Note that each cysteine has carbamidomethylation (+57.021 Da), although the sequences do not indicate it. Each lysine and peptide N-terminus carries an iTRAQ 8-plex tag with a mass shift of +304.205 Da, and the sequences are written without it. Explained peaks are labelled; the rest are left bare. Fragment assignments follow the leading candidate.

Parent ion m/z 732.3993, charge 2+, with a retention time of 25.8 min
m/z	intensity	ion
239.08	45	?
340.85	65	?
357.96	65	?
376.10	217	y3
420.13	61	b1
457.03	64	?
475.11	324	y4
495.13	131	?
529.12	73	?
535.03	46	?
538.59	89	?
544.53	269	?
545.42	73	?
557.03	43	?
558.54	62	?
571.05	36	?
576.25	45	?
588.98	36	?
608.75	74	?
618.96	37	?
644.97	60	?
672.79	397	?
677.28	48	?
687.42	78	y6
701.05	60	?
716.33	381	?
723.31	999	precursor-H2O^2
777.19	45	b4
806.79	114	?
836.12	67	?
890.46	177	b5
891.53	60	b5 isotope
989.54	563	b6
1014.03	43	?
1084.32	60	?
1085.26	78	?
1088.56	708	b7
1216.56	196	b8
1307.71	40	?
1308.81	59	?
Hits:
1. DDIELVVQQT (confidence 99%)
Formula: C56[13C]7H106N15[15N]O23
Monoisotopic mass: 1462.7822 Da
Error: +1.3 ppm
Explained intensity: 56%
Backbone bonds with an ion: 6 of 9
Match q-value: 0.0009
Taxon: Saccharomyces cerevisiae
Termini: one end was not made by the enzyme
Order not fixed by the main ion series: D2-E4, Q9-T10

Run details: Source species: Saccharomyces cerevisiae. Protease used: trypsin. Peptide fragmentation: CID. Fragment tolerance: 0.5 m/z.